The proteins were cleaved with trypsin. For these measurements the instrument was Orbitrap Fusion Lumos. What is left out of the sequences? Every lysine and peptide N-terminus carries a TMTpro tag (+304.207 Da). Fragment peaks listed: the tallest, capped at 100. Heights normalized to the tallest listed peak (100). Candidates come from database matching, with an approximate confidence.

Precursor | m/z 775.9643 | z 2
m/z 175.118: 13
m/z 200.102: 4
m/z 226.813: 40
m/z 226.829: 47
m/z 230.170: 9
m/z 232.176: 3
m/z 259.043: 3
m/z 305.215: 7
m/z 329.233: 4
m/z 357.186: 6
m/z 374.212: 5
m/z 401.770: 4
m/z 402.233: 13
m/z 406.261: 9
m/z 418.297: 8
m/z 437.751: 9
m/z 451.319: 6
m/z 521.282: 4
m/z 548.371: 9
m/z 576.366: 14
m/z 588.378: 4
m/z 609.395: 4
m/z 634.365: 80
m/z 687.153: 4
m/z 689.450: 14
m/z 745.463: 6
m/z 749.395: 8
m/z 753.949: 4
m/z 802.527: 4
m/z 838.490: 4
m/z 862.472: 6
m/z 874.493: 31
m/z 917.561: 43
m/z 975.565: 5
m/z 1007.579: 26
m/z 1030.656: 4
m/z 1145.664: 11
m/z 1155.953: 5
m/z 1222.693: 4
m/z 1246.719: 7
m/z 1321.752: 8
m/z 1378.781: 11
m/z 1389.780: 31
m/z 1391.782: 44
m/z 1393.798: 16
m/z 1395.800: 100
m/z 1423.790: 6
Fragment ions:
- y1, 175.118
- intact tag, 305.215
- y3-NH3, 357.186
- y3, 374.212
- b1, 406.261
- y4, 521.282
- a3, 548.371
- b3, 576.366
- y5, 634.365
- b4, 689.450
- y6, 749.395
- b5, 802.527
- y7, 862.472
- b6, 917.561
- y8, 975.565
- y10, 1145.664
Assignment: TGLILDIFAQR (prob. 99%)
Modifications: only the fixed ones
Calculated mass: 1549.9153 Da
Error: -0.8 ppm
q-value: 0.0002
Measured neutral mass: 1549.914 Da